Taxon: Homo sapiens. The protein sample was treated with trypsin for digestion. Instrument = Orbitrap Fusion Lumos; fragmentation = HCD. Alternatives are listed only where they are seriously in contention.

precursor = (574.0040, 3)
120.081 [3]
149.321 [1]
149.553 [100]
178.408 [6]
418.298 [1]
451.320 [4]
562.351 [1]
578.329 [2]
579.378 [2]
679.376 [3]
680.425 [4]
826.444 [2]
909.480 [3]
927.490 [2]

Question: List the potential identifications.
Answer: [TMTpro]-LC[Carbamidomethyl]TFTITQK[TMTpro] - very high

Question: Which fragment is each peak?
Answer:
  451.320 y1
  680.425 y3
  679.376 b3
  120.081 immonium F
  909.480 b5-H2O
  579.378 y2
  927.490 b5
  826.444 b4
  578.329 b2
  418.298 b1
  562.351 y2-NH3

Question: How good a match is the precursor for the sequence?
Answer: Calculation gives m/z 574.0035, hence an error of +0.9 ppm.

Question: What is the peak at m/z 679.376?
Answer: For m/z 679.376, the assignment is b3: the first 3 residues (LCT), charge 1+.

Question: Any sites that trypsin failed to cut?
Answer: Missed cleavages: none.